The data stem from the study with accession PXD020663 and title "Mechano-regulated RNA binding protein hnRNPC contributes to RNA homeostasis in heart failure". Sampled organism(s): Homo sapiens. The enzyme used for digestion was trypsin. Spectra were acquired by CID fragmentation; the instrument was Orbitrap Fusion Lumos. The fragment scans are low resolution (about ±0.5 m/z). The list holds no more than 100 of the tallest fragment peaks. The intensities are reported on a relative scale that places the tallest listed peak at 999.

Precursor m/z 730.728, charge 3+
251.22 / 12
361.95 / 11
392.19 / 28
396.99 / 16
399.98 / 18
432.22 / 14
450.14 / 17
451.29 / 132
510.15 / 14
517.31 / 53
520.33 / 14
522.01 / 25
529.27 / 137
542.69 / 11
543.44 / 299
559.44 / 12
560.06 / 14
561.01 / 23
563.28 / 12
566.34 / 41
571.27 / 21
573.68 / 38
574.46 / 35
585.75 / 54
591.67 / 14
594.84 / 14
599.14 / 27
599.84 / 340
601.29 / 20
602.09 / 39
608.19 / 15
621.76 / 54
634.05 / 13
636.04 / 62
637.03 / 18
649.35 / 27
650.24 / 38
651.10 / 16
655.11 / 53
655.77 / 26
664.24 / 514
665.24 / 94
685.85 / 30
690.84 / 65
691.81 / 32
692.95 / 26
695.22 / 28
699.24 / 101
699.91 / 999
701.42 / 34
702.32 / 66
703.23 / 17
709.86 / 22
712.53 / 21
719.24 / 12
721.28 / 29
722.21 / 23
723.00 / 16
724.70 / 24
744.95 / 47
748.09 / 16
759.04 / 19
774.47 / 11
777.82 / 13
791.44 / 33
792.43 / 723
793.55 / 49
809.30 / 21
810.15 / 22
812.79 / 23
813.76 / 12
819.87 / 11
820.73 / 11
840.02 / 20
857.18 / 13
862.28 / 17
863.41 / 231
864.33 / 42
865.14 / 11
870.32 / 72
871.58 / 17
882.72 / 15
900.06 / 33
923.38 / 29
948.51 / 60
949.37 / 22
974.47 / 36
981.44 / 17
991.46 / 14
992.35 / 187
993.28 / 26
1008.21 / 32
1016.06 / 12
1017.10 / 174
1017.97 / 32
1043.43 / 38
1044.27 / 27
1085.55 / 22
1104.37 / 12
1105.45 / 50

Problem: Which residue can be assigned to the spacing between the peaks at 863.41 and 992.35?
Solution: With a residue mass of 129.04, glutamate (E) matches the gap of 128.94.

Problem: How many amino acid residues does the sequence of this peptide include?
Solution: Number of residues: 14.

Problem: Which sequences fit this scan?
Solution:
1) [TMTpro]-SPFPSQHLEAPEDK[TMTpro]: very high

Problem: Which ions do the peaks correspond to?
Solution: b1 (392.19); y1 (451.29); b7++ (543.44); y2 (566.34); b8++ (599.84); y8++ (621.76); b9++ (664.24); y9++ (685.85); y3 (695.22); b10++ (699.91); y4 (792.43); y4 isotope (793.55); y5 (863.41); y5 isotope (864.33); b13++ (870.32); y13++ (900.06); b6 (948.51); b6 isotope (949.37); y6-H2O (974.47); y6 (992.35); y6 isotope (993.28); b7 (1085.55); y7 (1105.45)

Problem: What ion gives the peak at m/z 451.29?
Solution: m/z 451.29 is identified as y1, representing the last residue (K), charge 1+.

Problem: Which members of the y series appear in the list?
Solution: y1, y2, y3, y4, y5, y6, y7, y8, y9 and y13.

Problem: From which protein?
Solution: Dystrophin (DMD, P11532), residues 315 to 328.

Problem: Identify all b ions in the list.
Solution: b1, b6, b7, b8, b9, b10 and b13.